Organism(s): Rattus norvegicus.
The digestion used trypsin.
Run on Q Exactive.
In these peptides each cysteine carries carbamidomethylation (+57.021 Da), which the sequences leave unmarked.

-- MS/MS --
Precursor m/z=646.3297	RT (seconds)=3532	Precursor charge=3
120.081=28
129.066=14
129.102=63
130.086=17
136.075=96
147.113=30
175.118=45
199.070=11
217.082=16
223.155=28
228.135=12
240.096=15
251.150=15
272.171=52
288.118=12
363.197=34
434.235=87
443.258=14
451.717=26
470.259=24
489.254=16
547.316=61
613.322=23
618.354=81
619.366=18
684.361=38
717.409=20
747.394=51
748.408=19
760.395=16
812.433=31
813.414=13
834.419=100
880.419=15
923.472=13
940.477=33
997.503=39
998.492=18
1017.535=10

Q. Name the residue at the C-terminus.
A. Arginine, written R.

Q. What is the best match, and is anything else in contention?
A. {"KLNQEAQQYSEALASTR": "99%"}

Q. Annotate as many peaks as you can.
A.
175.118	y(1) +R
363.197	y(3) +ST
434.235	y(4) +A
547.316	y(5) +L
618.354	y(6) +A
747.394	y(7) +E
834.419	y(8) +S
997.503	y(9) +Y
613.322	b(5)
684.361	b(6) +A
812.433	b(7) +Q
940.477	b(8) +Q
199.070	SE-H2O internal
217.082	SE internal
228.135	LN internal
288.118	SEA internal
136.075	immonium Y

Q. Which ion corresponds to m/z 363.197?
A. Ion: y(3). m/z: 363.197. Corresponds to the last 3 residues (STR), charge 1+.

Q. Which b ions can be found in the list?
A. b5, b6, b7 and b8.

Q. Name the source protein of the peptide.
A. Golgi-associated plant pathogenesis-related protein 1 (Glipr2, A0A8I5ZKH6), residues 50 to 66.